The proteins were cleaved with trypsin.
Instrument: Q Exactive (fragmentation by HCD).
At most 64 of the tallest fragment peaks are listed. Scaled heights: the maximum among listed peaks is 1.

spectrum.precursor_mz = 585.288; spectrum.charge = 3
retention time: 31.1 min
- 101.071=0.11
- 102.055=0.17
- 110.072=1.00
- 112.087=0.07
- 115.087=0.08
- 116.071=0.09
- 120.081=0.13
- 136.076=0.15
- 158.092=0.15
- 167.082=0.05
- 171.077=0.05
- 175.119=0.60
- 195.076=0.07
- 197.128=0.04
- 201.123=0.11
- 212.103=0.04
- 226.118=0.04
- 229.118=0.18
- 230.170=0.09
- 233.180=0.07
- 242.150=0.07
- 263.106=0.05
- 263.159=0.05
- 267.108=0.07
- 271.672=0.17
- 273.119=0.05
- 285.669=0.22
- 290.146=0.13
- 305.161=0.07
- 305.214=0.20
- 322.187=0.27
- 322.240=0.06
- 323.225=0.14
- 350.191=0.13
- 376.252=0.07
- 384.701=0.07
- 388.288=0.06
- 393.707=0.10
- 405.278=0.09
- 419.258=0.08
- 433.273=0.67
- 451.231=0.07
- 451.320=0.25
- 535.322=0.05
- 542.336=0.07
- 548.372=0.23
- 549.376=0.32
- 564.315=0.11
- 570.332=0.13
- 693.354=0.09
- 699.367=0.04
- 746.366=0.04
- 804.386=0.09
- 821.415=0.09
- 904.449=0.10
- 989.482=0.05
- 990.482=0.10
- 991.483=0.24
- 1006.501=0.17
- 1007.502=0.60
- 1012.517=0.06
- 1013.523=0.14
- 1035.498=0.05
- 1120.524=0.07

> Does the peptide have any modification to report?
Yes, as follows: a TMTpro tag on the N-terminus and oxidation on M5.

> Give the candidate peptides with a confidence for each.
- [+304.2071]-QHESM[+15.9949]QELEFR - confident, 99%

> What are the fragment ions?
175.119: y1+
322.187: y2+
451.231: y3+
226.118: y3++
564.315: y4+
693.354: y5+
821.415: y6+
433.273: b1+
570.332: b2+
285.669: b2++
350.191: b3++
393.707: b4++
158.092: y1-NH3+
305.161: y2-NH3+
804.386: y6-NH3+
904.449: y7-CH4SO+
991.483: y8-CH4SO+
1120.524: y9-CH4SO+
384.701: b4-H2O++
405.278: a1+
542.336: a2+
267.108: internal HE
101.071: immonium Q
102.055: immonium E
110.072: immonium H
112.087: immonium R-NH3
120.081: immonium F
305.214: intact tag